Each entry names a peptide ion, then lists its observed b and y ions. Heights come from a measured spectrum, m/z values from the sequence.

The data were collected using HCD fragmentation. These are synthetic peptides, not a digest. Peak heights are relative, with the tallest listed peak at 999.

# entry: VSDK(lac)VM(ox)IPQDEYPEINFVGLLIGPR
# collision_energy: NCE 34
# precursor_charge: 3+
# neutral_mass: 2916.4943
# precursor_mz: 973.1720
|Peak m/z|INTENSITY|ion|
|:---|:---|:---|
|175.119|118|y1|
|187.108|48|b2|
|272.172|141|y2|
|329.193|384|y3|
|442.277|210|y4|
|502.251|320|b4|
|555.361|222|y5|
|601.319|136|b5|
|668.445|103|y6|
|712.917|55|y13(2+)|
|725.467|852|y7|
|748.355|288|b6|
|824.535|575|y8|
|861.439|298|b7|
|971.604|337|y9|
|1085.647|707|y10|
|1198.731|350|y11|
|1327.773|142|y12|
|1424.826|999|y13|
|1493.683|41|b12|
|1587.889|96|y14|
|1831.959|37|y16|

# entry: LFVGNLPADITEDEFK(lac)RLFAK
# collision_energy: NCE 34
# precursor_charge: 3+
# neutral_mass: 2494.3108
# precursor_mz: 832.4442
|Peak m/z|INTENSITY|ion|
|:---|:---|:---|
|147.113|982|y1|
|183.113|210|y3(2+)|
|218.150|306|y2|
|261.160|705|b2|
|365.218|120|y3|
|842.433|161|y13(2+)|
|926.478|999|y15(2+)|
|927.493|563|b9|
|1068.552|160|y18(2+)|
|1110.631|187|y8|
|1118.086|182|y19(2+)|
|1354.700|268|y10|
|1455.748|485|y11|
|1851.949|282|y15|

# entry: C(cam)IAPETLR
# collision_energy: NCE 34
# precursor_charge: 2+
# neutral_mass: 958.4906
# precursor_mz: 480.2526
|Peak m/z|INTENSITY|ion|
|:---|:---|:---|
|175.119|141|y1|
|274.122|263|b2|
|288.203|20|y2|
|308.177|158|y5(2+)|
|343.695|10|y6(2+)|
|345.159|103|b3|
|389.251|112|y3|
|518.293|70|y4|
|615.346|701|y5|
|686.383|999|y6|
|799.467|83|y7|

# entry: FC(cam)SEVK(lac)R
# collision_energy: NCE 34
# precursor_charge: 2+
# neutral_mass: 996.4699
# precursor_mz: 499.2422
|Peak m/z|INTENSITY|ion|
|:---|:---|:---|
|175.119|259|y1|
|375.235|89|y2|
|474.303|202|y3|
|603.346|143|y4|
|690.378|999|y5|

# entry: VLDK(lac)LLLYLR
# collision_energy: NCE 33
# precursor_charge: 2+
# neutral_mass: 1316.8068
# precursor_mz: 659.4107
|Peak m/z|INTENSITY|ion|
|:---|:---|:---|
|175.119|198|y1|
|213.160|214|b2|
|288.203|112|y2|
|328.187|70|b3|
|451.266|319|y3|
|495.821|13|y7(2+)|
|528.303|109|b4|
|553.334|9|y8(2+)|
|564.350|442|y4|
|609.876|12|y9(2+)|
|641.387|54|b5|
|677.434|801|y5|
|754.471|22|b6|
|790.519|653|y6|
|990.635|303|y7|
|1105.662|999|y8|
|1218.746|128|y9|

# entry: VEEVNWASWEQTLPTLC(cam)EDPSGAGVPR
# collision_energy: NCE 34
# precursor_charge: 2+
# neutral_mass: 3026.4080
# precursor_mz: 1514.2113
|Peak m/z|INTENSITY|ion|
|:---|:---|:---|
|175.119|70|y1|
|229.118|96|b2|
|272.172|233|y2|
|358.161|128|b3|
|428.262|54|y4|
|457.229|36|b4|
|556.320|33|y6|
|571.272|44|b5|
|740.405|999|y8|
|757.352|54|b6|
|855.432|73|y9|
|984.474|42|y10|
|1144.505|110|y11|
|1358.601|37|b11|
|1358.637|37|y13|
|1455.690|502|y14|
|1568.774|79|y15|
|1669.821|42|y16|

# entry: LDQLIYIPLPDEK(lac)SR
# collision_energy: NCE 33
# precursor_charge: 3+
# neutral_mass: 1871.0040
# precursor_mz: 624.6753
|Peak m/z|INTENSITY|ion|
|:---|:---|:---|
|175.119|124|y1|
|229.118|67|b2|
|357.177|110|b3|
|402.198|379|y6(2+)|
|462.267|49|y3|
|470.261|135|b4|
|507.267|28|y8(2+)|
|583.345|92|b5|
|591.310|210|y4|
|706.337|190|y5|
|746.408|166|b6|
|758.424|65|y12(2+)|
|803.389|999|y6|
|859.492|74|b7|
|916.473|67|y7|
|1013.526|426|y8|
|1289.674|25|y10|

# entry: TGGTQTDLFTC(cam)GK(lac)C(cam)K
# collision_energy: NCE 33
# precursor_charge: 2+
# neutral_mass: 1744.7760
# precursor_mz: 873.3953
|Peak m/z|INTENSITY|ion|
|:---|:---|:---|
|147.113|679|y1|
|159.076|999|b2|
|216.098|905|b3|
|317.146|788|b4|
|445.204|375|b5|
|564.281|605|y4|
|661.279|351|b7|
|1200.539|775|y9|
|1239.531|182|b12|